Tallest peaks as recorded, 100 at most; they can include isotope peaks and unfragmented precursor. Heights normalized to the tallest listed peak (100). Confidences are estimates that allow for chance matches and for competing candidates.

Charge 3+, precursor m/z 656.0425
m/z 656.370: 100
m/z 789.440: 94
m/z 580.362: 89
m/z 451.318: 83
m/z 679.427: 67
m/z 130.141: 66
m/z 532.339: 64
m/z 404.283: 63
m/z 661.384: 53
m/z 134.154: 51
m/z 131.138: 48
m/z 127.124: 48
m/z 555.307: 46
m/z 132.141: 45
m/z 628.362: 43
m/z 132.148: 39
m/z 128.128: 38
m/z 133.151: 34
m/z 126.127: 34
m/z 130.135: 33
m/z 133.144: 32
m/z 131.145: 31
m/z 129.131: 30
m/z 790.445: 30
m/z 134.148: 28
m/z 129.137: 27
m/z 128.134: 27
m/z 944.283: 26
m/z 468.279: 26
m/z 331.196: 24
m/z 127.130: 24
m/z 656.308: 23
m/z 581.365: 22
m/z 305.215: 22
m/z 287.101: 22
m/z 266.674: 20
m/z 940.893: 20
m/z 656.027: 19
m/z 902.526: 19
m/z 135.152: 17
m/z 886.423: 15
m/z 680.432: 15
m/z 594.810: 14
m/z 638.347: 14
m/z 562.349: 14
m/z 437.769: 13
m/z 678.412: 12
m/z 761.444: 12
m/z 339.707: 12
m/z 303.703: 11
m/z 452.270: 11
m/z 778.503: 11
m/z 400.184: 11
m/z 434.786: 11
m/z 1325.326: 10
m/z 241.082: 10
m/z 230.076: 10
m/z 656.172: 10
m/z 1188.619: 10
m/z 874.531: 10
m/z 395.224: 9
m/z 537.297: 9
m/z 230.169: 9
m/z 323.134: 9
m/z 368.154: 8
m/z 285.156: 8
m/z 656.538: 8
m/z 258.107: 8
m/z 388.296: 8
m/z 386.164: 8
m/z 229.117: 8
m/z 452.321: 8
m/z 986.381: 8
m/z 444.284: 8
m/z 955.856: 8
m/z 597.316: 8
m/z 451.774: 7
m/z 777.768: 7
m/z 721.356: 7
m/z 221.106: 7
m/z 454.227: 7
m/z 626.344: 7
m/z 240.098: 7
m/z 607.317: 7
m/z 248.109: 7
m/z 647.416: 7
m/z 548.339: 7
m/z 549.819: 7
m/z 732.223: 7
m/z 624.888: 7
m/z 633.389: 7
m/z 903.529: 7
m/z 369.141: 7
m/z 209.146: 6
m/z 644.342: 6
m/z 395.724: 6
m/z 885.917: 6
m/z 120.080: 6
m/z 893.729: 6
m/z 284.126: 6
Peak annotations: y1 +K[TMTpro] = 451.318, y2 +E = 580.362, y3 +V = 679.427, y4 +V = 778.503, b1 +[TMTpro]-V = 404.283, b2 +Q = 532.339, b3 +E = 661.384, b4 +Q = 789.440, b5 +L = 902.526, b8 +GND = 1188.619, y2-H2O = 562.349, a3 = 633.389, a4 = 761.444, a5 = 874.531, int VE = 229.117, int ND = 230.076, int QE-H2O = 240.098, int QE = 258.107, int LGN = 285.156, int QEQ-H2O = 368.154, int QEQ = 386.164, int LGND = 400.184, intact tag = 305.215, reporter = 126.127, reporter = 127.124, reporter = 127.130, reporter = 128.128, reporter = 128.134, reporter = 129.131, reporter = 129.137, reporter = 130.135, reporter = 130.141, reporter = 131.138, reporter = 131.145, reporter = 132.141, reporter = 132.148, reporter = 133.144, reporter = 133.151, reporter = 134.148, reporter = 134.154, reporter = 135.152, y1 isotope = 452.321, y2 isotope = 581.365, y3 isotope = 680.432, b4 isotope = 790.445, b5 isotope = 903.529
Top candidate: [TMTpro]-VQEQLGNDVVEK[TMTpro]
Assignment confidence: 99%
Mass error: +1.5 ppm | Matched intensity: 66% | Cleavages seen: 9 of 11 | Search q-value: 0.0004 | Protein match: Phosphomannomutase 2 (PMM2, O15305) | Location: 52-63 | Taxon: Homo sapiens | Measured neutral mass: 1965.106 Da | Order not fixed by the main ion series: G6-D8

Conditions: The biological material was derived from Homo sapiens. Sample details: run type: fraction series; material: spinal cord tissue; extract: high-pH reversed-phase peptide fraction; fraction: 60. Peptides were produced with trypsin as the protease. Fragment spectra were generated by HCD and measured on Orbitrap Astral.